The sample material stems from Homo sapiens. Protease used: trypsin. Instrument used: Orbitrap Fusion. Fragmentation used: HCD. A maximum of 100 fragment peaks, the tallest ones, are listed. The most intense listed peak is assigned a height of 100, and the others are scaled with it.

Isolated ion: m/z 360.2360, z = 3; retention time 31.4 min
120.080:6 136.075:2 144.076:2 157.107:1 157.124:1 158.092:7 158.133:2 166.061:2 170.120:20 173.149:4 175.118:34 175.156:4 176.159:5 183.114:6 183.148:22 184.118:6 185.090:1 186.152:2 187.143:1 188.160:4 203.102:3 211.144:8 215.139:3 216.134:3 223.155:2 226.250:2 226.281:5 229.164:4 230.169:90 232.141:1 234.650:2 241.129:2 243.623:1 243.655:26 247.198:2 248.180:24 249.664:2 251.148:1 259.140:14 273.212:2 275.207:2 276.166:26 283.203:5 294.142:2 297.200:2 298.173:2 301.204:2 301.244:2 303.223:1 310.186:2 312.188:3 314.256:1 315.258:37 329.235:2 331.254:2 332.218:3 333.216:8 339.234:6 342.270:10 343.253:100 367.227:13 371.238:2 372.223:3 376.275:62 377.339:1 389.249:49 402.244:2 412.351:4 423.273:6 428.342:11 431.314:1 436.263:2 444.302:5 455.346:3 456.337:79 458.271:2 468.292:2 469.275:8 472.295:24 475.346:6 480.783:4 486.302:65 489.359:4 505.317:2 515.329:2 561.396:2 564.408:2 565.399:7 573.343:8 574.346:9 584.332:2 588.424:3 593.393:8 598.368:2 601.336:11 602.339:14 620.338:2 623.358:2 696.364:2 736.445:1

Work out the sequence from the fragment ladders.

A precursor at m/z 360.2360 with charge 3+ means a neutral mass of 1077.686 Da.

y ions, from the C-terminus, starting at water plus a proton (19.018):
y1 175.118: +156.100 = R
y2 276.166: +101.048 = T
y3 389.249: +113.083 = L/I
y4 486.302: +97.053 = P
y5 623.358: +137.056 = H
y6 736.445: +113.087 = L/I
Whole peptide (MH+) minus the last y ion: 342.25 = L/I with the terminal +229.16

Reading the b ions from the N-terminus, with a proton (1.007) as the start:
b1 343.253: +342.246 = L/I with the terminal +229.16
b2 456.337: +113.084 = L/I
b3 593.393: +137.056 = H

Match: [TMT6plex]-ILHPLTR, calculated mass 1077.686 Da. Caveat: nothing in these steps tells L from I.

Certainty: confident, 99%
Assignments:
| m/z | ion |
|---|---|
| 157.11 | y1-H2O |
| 158.09 | y1-NH3 |
| 175.12 | y1 |
| 183.15 | int PL-CO |
| 187.14 | int LT-CO |
| 211.14 | int PL |
| 215.14 | int LT |
| 223.16 | int LH-CO |
| 230.17 | tag ion |
| 234.65 | y4-H2O^2+ |
| 243.66 | y4^2+ |
| 251.15 | int LH |
| 259.14 | y2-NH3 |
| 276.17 | y2 |
| 297.20 | b3^2+ |
| 312.19 | int PLT |
| 315.26 | a1 |
| 343.25 | b1 |
| 371.24 | y3-H2O |
| 372.22 | y3-NH3 |
| 389.25 | y3 |
| 428.34 | a2 |
| 456.34 | b2 |
| 468.29 | y4-H2O |
| 469.28 | y4-NH3 |
| 486.30 | y4 |
| 565.40 | a3 |
| 593.39 | b3 |
| 623.36 | y5 |
| 736.45 | y6 |